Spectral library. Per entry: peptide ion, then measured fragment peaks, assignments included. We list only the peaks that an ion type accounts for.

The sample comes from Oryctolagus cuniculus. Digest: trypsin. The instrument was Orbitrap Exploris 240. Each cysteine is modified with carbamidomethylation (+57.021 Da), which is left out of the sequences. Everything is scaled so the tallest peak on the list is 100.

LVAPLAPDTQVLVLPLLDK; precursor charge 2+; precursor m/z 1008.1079
- 129.1022	23 = y1-H2O
- 147.1127	20 = y1
- 185.1647	28 = a2
- 213.1600	38 = b2
- 262.1390	27 = y2
- 282.1813	88 = int(APL)
- 310.2120	28 = int(VLP)
- 314.1331	17 = int(PDT)
- 341.2188	40 = int(QVL)
- 353.2182	23 = int(APLA)
- 375.2234	28 = y3
- 439.2570	17 = int(PLLD)
- 442.1928	18 = int(PDTQ)
- 494.3342	17 = b5
- 541.2610	33 = int(PDTQV)
- 565.3754	14 = b6
- 585.3614	100 = y5
- 654.3441	47 = int(PDTQVL)
- 698.4434	54 = y6
- 797.5162	22 = y7
- 866.5038	39 = y16++
- 910.5931	26 = y8
- 1450.8524	86 = y13
- 1521.9026	15 = y14
How sure: 0.99

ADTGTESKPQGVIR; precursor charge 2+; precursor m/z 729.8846
- 159.0768	6 = a2
- 175.1190	14 = y1
- 187.0723	7 = b2
- 213.0880	3 = int(TE-H2O)
- 216.1343	11 = int(SK)
- 226.1192	4 = int(PQ)
- 231.0982	3 = int(TE)
- 270.1100	4 = b3-H2O
- 288.1206	5 = b3
- 288.2038	4 = y2
- 327.1278	3 = b4-H2O
- 345.1407	3 = b4
- 389.1685	2 = int(TGTE)
- 428.1798	5 = b5-H2O
- 442.7709	3 = y8++
- 444.2950	6 = y4
- 446.1891	4 = b5
- 498.2860	3 = y9-H2O++
- 507.2958	3 = y9++
- 548.8112	3 = y10-H2O++
- 557.2205	5 = b6-H2O
- 557.8180	5 = y10++
- 572.3505	3 = y5
- 577.3167	3 = y11-H2O++
- 586.3231	7 = y11++
- 627.8455	6 = y12-H2O++
- 636.8483	26 = y12++
- 644.2513	2 = b7-H2O
- 652.3785	3 = y6-NH3
- 669.4045	100 = y6
- 685.3605	2 = y13-H2O++
- 694.3636	5 = y13++
- 720.8800	9 = precursor-H2O++
- 797.5007	15 = y7
- 866.5245	2 = y8-H2O
- 884.5320	35 = y8
- 995.5624	2 = y9-H2O
- 1013.5756	22 = y9
- 1096.6100	2 = y10-H2O
- 1114.6165	10 = y10
- 1171.6409	12 = y11
How sure: 0.99

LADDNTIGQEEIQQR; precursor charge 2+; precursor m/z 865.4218
- 157.1339	9 = a2
- 158.0926	3 = y1-NH3
- 175.1191	18 = y1
- 185.1288	8 = b2
- 216.0986	3 = int(NT)
- 230.0780	2 = int(DN)
- 286.1526	2 = y2-NH3
- 300.1547	4 = b3
- 302.0980	2 = int(ADD)
- 303.1752	7 = y2
- 345.1026	4 = int(DDN)
- 414.2108	3 = y3-NH3
- 415.1814	5 = b4
- 431.2365	14 = y3
- 446.1519	5 = int(DDNT)
- 529.2292	2 = b5
- 544.3207	12 = y4
- 612.2613	9 = b6-H2O
- 613.2528	8 = b6-NH3
- 630.2744	5 = b6
- 673.3636	13 = y5
- 726.3373	3 = b7-NH3
- 802.4047	17 = y6
- 913.4402	4 = y7-NH3
- 930.4651	12 = y7
- 969.4778	2 = y8-H2O
- 970.4606	10 = y8-NH3
- 987.4863	100 = y8
- 1100.5713	33 = y9
- 1201.6176	14 = y10
- 1298.6396	2 = y11-NH3
- 1315.6584	6 = y11
- 1430.6970	4 = y12
How sure: 0.99